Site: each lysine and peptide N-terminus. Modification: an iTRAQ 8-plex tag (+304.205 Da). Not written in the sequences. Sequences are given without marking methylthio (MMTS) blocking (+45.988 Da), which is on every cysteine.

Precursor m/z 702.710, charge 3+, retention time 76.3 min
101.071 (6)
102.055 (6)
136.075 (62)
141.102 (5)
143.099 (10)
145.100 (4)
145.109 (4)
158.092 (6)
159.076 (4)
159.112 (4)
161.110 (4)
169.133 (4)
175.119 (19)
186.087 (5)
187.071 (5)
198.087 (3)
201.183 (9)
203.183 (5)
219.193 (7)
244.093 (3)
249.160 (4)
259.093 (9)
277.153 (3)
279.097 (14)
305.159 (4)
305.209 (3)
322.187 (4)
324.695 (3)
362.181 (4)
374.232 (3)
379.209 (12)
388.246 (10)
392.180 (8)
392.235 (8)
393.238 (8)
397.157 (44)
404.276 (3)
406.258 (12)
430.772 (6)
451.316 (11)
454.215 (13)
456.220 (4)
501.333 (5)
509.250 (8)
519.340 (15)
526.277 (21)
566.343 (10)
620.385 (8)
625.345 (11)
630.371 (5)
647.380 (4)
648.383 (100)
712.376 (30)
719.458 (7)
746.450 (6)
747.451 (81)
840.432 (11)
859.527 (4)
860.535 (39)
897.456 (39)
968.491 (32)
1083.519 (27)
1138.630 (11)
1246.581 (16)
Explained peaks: 101.07 is imm. Q, 102.06 is imm. E, 136.08 is imm. Y, 158.09 is y1-NH3, 159.08 is int. DA-CO, 175.12 is y1, 186.09 is int. GQ, 187.07 is int. DA, 244.09 is int. DAG, 249.16 is int. LY-CO, 277.15 is int. LY, 279.10 is int. YD, 305.16 is y2-NH3, 322.19 is y2, 362.18 is y3-NH3, 379.21 is y3, 392.18 is int. LYD, 406.26 is b1, 501.33 is b2-H2O, 509.25 is y4-NH3, 519.34 is b2, 526.28 is y4, 620.39 is a3, 625.35 is y5, 630.37 is b3-H2O, 648.38 is b3, 712.38 is y6, 719.46 is a4, 747.45 is b4, 840.43 is y7, 860.54 is b5, 897.46 is y8, 968.49 is y9, 1083.52 is y10, 1138.63 is b7, 1246.58 is y11
Peptide: TLEVLYDAGQSVFGFR
Certainty: near certain, 99%
Modifications: only the fixed ones
Theoretical neutral mass: 2105.1100 Da
Bond coverage: 15 of 15
Measured neutral mass: 2105.108 Da

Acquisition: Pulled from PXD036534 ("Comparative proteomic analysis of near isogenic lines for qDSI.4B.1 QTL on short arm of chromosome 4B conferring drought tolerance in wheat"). Sample source (organism): Triticum aestivum. The sample: strain: near-isogenic line pair qDSI.4B.1-8; material: flag leaf; time: 7 days after anthesis; fraction: 8. Proteins were digested with trypsin. Mass spectrometer used: Q Exactive HF.